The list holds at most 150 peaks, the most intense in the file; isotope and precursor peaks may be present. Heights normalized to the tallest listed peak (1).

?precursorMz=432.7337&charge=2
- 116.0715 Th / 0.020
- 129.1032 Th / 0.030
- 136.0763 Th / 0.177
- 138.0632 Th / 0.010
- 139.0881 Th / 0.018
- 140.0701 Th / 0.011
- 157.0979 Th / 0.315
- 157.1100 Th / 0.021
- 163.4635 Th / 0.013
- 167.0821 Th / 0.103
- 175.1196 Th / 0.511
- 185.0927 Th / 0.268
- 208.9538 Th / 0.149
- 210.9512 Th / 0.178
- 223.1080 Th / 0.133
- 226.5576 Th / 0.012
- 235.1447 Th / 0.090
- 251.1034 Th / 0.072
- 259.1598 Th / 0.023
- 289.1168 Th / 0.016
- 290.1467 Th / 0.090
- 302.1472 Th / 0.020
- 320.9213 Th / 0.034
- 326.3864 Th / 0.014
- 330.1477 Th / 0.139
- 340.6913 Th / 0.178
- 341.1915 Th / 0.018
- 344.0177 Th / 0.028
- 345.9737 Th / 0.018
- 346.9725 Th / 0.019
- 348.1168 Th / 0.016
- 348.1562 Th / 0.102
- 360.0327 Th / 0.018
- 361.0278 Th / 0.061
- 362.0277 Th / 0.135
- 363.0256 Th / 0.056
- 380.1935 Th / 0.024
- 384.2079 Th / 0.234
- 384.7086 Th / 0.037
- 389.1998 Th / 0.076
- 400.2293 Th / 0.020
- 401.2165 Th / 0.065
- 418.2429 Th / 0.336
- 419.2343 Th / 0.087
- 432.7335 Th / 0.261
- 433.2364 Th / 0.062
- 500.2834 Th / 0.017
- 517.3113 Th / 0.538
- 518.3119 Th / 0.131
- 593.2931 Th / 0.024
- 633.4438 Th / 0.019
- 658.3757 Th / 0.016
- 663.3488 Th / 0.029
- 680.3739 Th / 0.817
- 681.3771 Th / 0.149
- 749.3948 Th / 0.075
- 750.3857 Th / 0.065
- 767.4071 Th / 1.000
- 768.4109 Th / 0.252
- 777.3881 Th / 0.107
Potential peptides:
  PSYVKDR	99%
Modified residues: none | Precursor mass error: +3.2 ppm | Matched intensity: 83% | Protein: Rab GDP dissociation inhibitor beta (GDI2, P50395) | Residues: 284-290 | Neutral mass: 863.453 Da | Order taken from the database: none
Fragment ions:
  175.1196 y1
  290.1467 y2
  418.2429 y3
  517.3113 y4
  259.1598 y4^2
  680.3739 y5
  340.6913 y5^2
  767.4071 y6
  384.2079 y6^2
  185.0927 b2
  348.1562 b3
  157.1100 y1-18
  400.2293 y3-18
  401.2165 y3-17
  500.2834 y4-17
  663.3488 y5-17
  749.3948 y6-18
  750.3857 y6-17
  167.0821 b2-18
  330.1477 b3-18
  157.0979 a2
  432.7335 precursor^2
  223.1080 SY-28 internal
  251.1034 SY internal
  136.0763 imm Y
  341.1915 y5^2 isotope
  384.7086 y6^2 isotope
  433.2364 precursor^2 isotope
  518.3119 y4 isotope
  681.3771 y5 isotope
  768.4109 y6 isotope

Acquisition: Sample species: Homo sapiens. Spectra were acquired by HCD fragmentation.